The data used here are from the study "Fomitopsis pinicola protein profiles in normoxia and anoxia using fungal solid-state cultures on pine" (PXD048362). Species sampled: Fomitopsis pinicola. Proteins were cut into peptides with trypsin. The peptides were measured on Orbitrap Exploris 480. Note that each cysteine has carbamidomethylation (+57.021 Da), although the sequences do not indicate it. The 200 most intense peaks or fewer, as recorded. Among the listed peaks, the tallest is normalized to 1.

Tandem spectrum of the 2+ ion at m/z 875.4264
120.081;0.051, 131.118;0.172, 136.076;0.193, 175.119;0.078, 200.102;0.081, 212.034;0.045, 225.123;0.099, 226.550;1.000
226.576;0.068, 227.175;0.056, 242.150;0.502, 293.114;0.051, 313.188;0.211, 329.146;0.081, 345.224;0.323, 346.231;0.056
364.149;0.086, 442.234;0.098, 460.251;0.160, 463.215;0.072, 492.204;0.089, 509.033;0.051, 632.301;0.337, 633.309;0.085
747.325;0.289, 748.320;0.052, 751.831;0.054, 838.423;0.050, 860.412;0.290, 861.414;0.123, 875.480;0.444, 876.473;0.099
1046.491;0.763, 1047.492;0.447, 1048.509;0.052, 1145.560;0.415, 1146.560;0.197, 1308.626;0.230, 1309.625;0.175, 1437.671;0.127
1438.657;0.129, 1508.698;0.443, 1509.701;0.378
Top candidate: IQAEYVWIDGDDGLR, probability 99%
Modifications: none
Molecular formula: C78H116N20O26
Explained intensity: 71%
Bond coverage: 11 of 14
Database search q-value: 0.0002
Protein match: Glutamine synthetase (FOMPIDRAFT_1022323, S8G067)
Observed mass: 1748.838 Da
Order not shown by the fragments: I1-Q2, G10-D11, G13-L14
Identified fragments:
- immonium Y, 136.08
- y1+, 175.12
- internal-QA, 200.10
- b2-NH3+, 225.12
- b2+, 242.15
- internal-EY, 293.11
- b3+, 313.19
- internal-QAE, 329.15
- y3+, 345.22
- internal-AEY, 364.15
- b4+, 442.23
- y4+, 460.25
- y6+, 632.30
- y6+ M+1, 633.31
- y7+, 747.33
- y8+, 860.41
- y8+ M+1, 861.41
- y9+, 1046.49
- y9+ M+1, 1047.49
- y10+, 1145.56
- y10+ M+1, 1146.56
- y11+, 1308.63
- y11+ M+1, 1309.63
- y12+, 1437.67
- y13+, 1508.70
- y13+ M+1, 1509.70